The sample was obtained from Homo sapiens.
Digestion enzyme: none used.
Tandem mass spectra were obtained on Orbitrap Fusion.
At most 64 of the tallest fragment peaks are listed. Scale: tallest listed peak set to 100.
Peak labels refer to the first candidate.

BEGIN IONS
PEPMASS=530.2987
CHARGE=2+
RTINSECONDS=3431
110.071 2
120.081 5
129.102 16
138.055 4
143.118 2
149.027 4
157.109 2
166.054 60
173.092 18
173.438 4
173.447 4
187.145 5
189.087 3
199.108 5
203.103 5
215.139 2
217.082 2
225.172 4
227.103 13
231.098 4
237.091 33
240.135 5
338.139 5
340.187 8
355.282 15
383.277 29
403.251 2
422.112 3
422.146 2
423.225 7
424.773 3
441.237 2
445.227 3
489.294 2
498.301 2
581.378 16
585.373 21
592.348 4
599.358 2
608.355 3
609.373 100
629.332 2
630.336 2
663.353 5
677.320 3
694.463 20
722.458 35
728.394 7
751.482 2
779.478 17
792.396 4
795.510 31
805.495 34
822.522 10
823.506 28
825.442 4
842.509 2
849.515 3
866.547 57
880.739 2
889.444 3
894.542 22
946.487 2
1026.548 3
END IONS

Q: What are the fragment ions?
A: y1 +M(ox) = 166.054; y2 +A = 237.091; y3 +T = 338.139; y6 +PEI = 677.320; b3 +RII = 383.277; b5 +PE = 609.373; b6 +I = 722.458; b7 +T = 823.506; b8 +A = 894.542; y2-64 = 173.092; b5-17 = 592.348; b7-18 = 805.495; b7-18^2+ = 403.251; a3 = 355.282; a5 = 581.378; a6 = 694.463; a7 = 795.510; a8 = 866.547; p-64^2+ = 498.301; int IT-28 = 187.145; int PE-28 = 199.108; int IT = 215.139; int PE = 227.103; int IPE = 340.187; int PEIT = 441.237

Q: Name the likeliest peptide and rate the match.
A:
  RIIPEITAM(ox) 99%

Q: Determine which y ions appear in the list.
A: y1, y2, y3 and y6.